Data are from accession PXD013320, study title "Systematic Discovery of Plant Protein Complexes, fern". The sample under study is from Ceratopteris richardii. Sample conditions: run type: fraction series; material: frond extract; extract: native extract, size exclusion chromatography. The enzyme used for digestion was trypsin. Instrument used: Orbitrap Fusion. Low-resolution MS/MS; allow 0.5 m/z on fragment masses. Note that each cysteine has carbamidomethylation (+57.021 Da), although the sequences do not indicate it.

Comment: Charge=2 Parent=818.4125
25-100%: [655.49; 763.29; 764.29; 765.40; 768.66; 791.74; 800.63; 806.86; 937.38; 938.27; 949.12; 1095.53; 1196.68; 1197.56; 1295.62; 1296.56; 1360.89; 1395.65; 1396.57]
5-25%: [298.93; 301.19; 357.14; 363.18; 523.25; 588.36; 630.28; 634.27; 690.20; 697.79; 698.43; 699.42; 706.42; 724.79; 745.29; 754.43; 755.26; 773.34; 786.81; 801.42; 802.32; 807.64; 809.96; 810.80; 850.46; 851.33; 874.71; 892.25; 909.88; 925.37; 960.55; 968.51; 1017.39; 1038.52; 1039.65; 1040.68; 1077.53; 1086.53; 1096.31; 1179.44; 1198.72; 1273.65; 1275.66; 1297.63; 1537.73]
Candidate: LQVVTGTSSSQNASEK, almost certain, 99%
Calculated monoisotopic mass: 1634.8111 Da; Share of listed intensity explained: 34%; Backbone bonds with an ion: 11 of 15; Species: Ceratopteris richardii; Order not shown by the fragments: L1-Q2, Q11-A13, E15-K16
Peak labels: y12 at 1196.68, y9 at 937.38, y11 at 1095.53, y13 at 1295.62, y7 at 763.29, y12 M+1 at 1197.56, b14 at 1360.89, y9 M+1 at 938.27, b13 at 1273.65, b5-H2O at 523.25, y7-H2O at 745.29, y3 at 363.18, y8 at 850.46, y12-NH3 at 1179.44, y10 at 1038.52, y14^2 at 697.79, y11-H2O at 1077.53, b10 at 960.55